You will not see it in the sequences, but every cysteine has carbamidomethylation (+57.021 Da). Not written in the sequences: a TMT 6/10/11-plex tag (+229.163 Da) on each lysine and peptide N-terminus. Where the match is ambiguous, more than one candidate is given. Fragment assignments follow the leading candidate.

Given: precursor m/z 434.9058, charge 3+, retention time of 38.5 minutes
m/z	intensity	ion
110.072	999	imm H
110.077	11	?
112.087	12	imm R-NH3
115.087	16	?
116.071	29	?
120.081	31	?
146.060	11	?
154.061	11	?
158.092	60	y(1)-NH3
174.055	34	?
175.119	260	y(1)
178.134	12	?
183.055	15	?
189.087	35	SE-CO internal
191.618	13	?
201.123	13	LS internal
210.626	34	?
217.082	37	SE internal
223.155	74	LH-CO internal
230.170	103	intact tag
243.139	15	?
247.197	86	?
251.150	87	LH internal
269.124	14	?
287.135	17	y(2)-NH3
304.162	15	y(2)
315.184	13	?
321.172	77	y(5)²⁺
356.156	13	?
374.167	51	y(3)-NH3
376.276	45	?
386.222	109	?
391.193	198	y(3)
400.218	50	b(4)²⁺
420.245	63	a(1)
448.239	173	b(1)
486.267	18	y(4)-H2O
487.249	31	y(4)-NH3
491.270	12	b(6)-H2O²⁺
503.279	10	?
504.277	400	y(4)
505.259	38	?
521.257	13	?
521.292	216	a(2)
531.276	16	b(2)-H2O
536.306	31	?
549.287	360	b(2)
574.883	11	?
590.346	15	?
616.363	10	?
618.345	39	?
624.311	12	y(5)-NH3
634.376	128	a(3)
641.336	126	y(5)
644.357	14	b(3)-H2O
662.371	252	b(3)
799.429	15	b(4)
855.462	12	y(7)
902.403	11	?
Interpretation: W(diox)TLHLSER - 0.90
Calculated monoisotopic mass: 1301.6931 Da
Backbone bonds with an ion: 7 of 7
Protein's organism: Rattus norvegicus
Precursor neutral mass: 1301.696 Da
Residues whose order the peaks leave open: none

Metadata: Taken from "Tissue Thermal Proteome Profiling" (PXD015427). The origin of the sample is Rattus norvegicus. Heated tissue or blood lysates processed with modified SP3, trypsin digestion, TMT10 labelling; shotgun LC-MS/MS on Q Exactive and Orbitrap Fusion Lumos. Protein cleavage by trypsin. Fragmented using HCD.